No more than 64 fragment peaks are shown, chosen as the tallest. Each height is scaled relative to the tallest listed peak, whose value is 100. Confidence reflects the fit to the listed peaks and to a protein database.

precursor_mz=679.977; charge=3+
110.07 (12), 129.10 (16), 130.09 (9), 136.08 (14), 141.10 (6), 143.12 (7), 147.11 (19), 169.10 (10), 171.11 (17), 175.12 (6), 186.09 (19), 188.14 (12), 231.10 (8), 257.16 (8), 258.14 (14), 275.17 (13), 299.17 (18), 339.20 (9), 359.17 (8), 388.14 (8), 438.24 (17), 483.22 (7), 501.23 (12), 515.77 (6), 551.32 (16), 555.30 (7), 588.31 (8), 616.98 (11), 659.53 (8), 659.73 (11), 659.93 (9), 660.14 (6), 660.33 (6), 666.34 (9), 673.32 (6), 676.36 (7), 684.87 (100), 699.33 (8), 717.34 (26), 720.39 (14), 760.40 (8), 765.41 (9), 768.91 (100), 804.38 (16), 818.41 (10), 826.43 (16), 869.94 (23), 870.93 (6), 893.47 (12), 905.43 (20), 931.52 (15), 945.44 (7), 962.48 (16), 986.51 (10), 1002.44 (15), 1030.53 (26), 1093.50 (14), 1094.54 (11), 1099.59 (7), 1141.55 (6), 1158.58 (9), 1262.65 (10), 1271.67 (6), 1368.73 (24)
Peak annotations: 175.12: y1, 588.31: y5, 804.38: y7, 905.43: y8, 1093.50: y10, 717.34: b6, 359.17: b6++, 945.44: b8, 1002.44: b9, 699.33: b6-H2O
Interpretation: ARDC(cam)LTPMGMTSENVAER (very likely, 90%)
Mods: carbamidomethylation on C4
Calculated mass: 2036.9078 Da
Matched intensity: 14%
Bonds covered: 7 of 17
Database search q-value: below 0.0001
Source protein: 3-ketoacyl-CoA thiolase A, peroxisomal (Acaa1a, Q921H8)
Residues: 174-191
Species: Mus musculus
Precursor neutral mass: 2036.909 Da
Order not shown by the fragments: A1-T6, P7-M8, S12-E13, N14-E17
Further peaks fit a co-eluting peptide: LGQSDPAPLQHQVDIYQK (3+, m/z 679.68): 147.11: y1, 171.11: b2, 275.17: y2, 299.17: b3, 438.24: y3, 501.23: b5, 551.32: y4, 666.34: y5, 765.41: y6, 893.47: y7, 1030.53: y8, 1158.58: y9, 1271.67: y10, 1368.73: y11

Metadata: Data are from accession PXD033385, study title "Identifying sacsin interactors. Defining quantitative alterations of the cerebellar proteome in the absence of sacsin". Species listed for the study: Homo sapiens and Mus musculus. The study asks what sacsin, the protein lost in the neurodegenerative ataxia ARSACS, does in neurons. Endogenous sacsin was immunoprecipitated from SH-SY5Y cells differentiated into neurons, with SACS knockout cells as the negative control, to find its interactors. Label-free proteomics compared cerebella of 5-month-old Sacs knockout and wild-type mice (3 each, each injected twice). Experimental condition: strain: C57BL/6; material: cerebellum; genotype: wild type; extract: whole tissue lysate (8 M urea); method: Orbitrap Exploris 480. Protease for the digest: trypsin. Fragmentation = HCD.